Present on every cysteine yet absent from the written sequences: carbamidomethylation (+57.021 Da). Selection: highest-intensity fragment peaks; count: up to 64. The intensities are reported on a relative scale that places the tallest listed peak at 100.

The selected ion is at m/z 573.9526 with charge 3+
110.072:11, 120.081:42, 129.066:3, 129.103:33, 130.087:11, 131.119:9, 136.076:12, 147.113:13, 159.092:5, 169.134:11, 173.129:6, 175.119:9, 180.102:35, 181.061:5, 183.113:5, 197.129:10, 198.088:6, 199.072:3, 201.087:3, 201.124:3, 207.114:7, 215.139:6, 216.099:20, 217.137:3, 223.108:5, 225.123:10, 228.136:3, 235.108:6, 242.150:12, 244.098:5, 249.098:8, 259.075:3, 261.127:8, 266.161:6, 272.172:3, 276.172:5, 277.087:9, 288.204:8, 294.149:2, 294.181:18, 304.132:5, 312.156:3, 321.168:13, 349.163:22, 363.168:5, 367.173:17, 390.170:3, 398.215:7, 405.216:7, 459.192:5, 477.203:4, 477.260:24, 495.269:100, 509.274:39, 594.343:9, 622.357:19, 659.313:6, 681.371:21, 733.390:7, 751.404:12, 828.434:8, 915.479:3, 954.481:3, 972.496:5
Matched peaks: 147.113 [y1] | 398.215 [y4] | 495.269 [y5] | 594.343 [y6] | 681.371 [y7] | 828.434 [y8] | 915.479 [y9] | 972.496 [y10] | 261.127 [b2] | 390.170 [b3] | 477.203 [b4] | 129.103 [y1-H2O] | 130.087 [y1-NH3] | 266.161 [y2-H2O] | 954.481 [y10-H2O] | 197.129 [b2-CH4SO] | 459.192 [b4-H2O] | 659.313 [b6-H2O] | 198.088 [SAG-H2O internal] | 216.099 [SAG internal] | 349.163 [PGGH internal] | 363.168 [AGSF internal] | 110.072 [imm(H)] | 120.081 [imm(F)]
Likeliest peptide: LM[Oxidation]ESISAGSFSVPGGHK
Reliability: 99%
Alternative assignments: none found
Formula: C74H118N20O25S | Error: +3.6 ppm | Share of listed intensity explained: 50% | Cleavages seen: 11 of 16 | Neutral mass: 1718.836 Da

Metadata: The sample was sourced from Homo sapiens. The method of fragmentation was HCD.